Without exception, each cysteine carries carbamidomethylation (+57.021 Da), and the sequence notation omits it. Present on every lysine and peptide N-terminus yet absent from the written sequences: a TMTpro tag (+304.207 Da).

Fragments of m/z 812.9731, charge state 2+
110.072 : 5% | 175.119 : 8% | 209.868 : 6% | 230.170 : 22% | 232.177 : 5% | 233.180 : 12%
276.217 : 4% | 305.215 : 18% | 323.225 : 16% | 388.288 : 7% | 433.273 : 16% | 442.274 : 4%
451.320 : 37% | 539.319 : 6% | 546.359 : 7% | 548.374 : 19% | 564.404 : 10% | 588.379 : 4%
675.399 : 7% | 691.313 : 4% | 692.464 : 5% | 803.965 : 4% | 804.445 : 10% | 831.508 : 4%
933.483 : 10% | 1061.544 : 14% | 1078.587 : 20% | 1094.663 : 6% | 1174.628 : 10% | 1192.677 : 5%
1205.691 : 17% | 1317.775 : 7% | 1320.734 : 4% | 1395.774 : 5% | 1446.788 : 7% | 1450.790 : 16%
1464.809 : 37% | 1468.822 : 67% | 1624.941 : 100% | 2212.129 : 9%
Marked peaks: y(1) at 451.320 | y(2) at 564.404 | y(3) at 692.464 | y(7) at 1192.677 | b(1) at 433.273 | b(2) at 546.359 | b(3) at 675.399 | b(4) at 804.445 | b(5) at 933.483 | b(6) at 1061.544 | b(7) at 1174.628 | p-H2O++ at 803.965 | p at 1624.941 | tag ion at 305.215
Match: QLEEEQLK - very strong
Mods: only the fixed ones; Calculated monoisotopic mass: 1623.9329 Da; Matched intensity: 44%; Bond coverage: 7 of 7; From protein: RNA polymerase II-associated protein 3 (RPAP3, A0A9F2WJL9); Protein positions: 270-277; Protein's organism: Python bivittatus; Observed mass: 1623.932 Da; Residues whose order the peaks leave open: none

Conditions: Sample origin: Python bivittatus. Proteins were proteolysed with trypsin. Instrument for these spectra: Q Exactive HF-X. Note that fragments of known charge are reported as if singly charged.